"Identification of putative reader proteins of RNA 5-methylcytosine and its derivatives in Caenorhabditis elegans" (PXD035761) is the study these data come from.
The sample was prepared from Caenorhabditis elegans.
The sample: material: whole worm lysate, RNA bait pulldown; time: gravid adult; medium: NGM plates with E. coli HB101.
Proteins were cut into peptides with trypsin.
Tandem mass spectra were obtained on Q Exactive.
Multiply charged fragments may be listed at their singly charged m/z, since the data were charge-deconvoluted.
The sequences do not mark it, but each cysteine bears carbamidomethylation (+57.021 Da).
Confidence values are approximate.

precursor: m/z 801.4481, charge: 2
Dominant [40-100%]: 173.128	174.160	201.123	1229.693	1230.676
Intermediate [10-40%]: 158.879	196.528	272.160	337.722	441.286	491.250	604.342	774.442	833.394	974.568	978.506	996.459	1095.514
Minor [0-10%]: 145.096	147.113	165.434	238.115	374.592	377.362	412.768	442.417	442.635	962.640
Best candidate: SIATPSASIAVIAGTSR, 0.90
Molecular formula: C68H120N20O24
Theoretical neutral mass: 1600.8784 Da
Matched intensity: 47%
Backbone bonds with an ion: 7 of 16
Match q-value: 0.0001
Source protein: DNA-directed RNA polymerase subunit (rpoa-1, G5ED21)
Position in protein: 1282-1298
Taxon: Caenorhabditis elegans
Neutral mass: 1600.882 Da
Peaks accounted for: y5 491.250, y6 604.342, y8 774.442, y10 974.568, y13 1229.693, b2 201.123, b3 272.160, a2 173.128